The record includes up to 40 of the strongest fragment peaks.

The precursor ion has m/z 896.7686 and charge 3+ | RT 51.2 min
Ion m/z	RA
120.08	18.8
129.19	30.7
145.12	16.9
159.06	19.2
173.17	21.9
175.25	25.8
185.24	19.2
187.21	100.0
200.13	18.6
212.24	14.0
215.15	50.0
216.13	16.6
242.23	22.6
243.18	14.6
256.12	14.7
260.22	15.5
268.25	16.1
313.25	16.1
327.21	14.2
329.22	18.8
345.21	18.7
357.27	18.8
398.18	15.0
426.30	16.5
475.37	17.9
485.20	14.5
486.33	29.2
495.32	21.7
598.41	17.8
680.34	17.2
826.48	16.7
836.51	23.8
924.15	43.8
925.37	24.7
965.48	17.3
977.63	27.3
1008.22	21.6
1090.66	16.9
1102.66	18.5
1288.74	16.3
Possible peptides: {"TASAADVILPSTSWGEHEGVFTAADR": "90%"}
Intensity explained: 35%
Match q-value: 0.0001
Protein match: Formate dehydrogenase H (fdhF, P07658)
Position in protein: 435-460
Protein's organism: Escherichia coli
Stretches of unproven order: T1-A2, A4-L9, P10-W14, G15-E16, G19-V20, F21-D25
Identified fragments: 175.25: y(1); 680.34: y(6); 836.51: y(8); 965.48: y(9); 1102.66: y(10); 1288.74: y(12); 924.15: y(17)++; 173.17: b(2); 260.22: b(3); 242.23: b(3)-H2O; 313.25: b(4)-H2O; 598.41: b(7)-H2O; 145.12: a(2); 120.08: F immonium; 159.06: W immonium

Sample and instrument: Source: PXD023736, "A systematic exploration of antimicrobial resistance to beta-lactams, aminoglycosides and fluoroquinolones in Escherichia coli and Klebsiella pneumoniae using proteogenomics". The origin of the sample is Escherichia coli. Conditions of this sample: material: cell pellet; medium: Mueller-Hinton II broth; time: overnight culture. Digestion protease: trypsin. Acquisition details: instrument Orbitrap Fusion Lumos, fragmentation HCD. Fragment tolerance: 0.5 m/z.